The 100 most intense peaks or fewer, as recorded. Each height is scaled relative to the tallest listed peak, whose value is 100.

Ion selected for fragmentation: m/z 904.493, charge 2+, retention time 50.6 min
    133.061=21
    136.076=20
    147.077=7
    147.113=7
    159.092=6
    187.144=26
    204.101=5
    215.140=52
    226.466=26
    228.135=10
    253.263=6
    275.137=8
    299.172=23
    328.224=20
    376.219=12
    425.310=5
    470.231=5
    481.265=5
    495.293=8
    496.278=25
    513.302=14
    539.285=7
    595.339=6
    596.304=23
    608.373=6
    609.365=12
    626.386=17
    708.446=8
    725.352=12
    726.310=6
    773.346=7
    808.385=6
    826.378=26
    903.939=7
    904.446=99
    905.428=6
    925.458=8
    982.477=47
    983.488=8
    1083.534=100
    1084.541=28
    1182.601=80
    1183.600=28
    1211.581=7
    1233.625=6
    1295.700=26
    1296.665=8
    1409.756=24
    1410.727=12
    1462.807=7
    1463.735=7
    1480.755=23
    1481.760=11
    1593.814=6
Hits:
- TLIANLVTGVTEGYTQK (0.99)
Mods: none
Molecular formula: C80H134N20O27
Explained intensity: 67%
Cleavages seen: 12 of 16
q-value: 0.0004
Precursor neutral mass: 1806.971 Da
Assignments: 136.076 Imm-Y; 147.113 y(1); 187.144 a(2); 215.140 b(2); 228.135 int(NL); 299.172 int(IAN); 328.224 b(3); 376.219 y(3); 495.293 b(5)-H2O; 496.278 b(5)-NH3; 513.302 b(5); 539.285 y(4); 596.304 y(5); 608.373 b(6)-H2O; 609.365 b(6)-NH3; 626.386 b(6); 725.352 y(6); 808.385 y(7)-H2O; 925.458 y(8); 982.477 y(9); 983.488 y(9) M+1; 1083.534 y(10); 1084.541 y(10) M+1; 1182.601 y(11); 1183.600 y(11) M+1; 1295.700 y(12); 1463.735 y(14)-NH3; 1480.755 y(14); 1481.760 y(14) M+1

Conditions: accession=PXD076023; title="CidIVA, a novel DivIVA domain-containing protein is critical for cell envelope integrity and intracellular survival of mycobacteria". FLAG immunoprecipitation from cell lysates; reduction with TCEP, alkylation with iodoacetamide, trypsin digestion 16 h at 37 °C, C18 cleanup; LC-MS/MS on Orbitrap, Proteome Discoverer results. Digestion: trypsin. The peptide ions were fragmented by HCD; the mass spectrometer was orbitrap.